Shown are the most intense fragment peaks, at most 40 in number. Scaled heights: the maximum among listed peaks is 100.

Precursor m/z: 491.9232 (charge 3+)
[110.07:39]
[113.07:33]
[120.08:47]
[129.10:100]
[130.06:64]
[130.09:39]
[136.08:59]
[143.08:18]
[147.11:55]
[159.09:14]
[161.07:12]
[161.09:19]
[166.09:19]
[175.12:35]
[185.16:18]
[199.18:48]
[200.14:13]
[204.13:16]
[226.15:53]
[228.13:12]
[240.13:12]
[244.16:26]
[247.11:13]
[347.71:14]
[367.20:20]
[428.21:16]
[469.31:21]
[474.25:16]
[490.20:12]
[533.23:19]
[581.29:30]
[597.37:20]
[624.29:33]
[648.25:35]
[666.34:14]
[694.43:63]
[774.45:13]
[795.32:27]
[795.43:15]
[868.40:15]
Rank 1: LLNDDEASREAIK [probable, 90%]
Theoretical neutral mass: 1472.7471 Da | Share of listed intensity explained: 25% | Bonds covered: 3 of 12 | Order not shown by the fragments: N3-E6, A7-I12
Peaks accounted for: 129.10 [y1-H2O], 147.11 [y1], 199.18 [a2], 130.09 [y1-NH3], 624.29 [y11^2], 774.45 [y7]

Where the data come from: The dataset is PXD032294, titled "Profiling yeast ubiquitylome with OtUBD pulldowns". Species sampled: Saccharomyces cerevisiae. Conditions of this sample: material: whole cell lysate, affinity pulldown eluate; medium: YPD; time: mid-exponential phase. The peptides come from proteins digested with trypsin. The mass spectrometer used for acquisition was Q Exactive.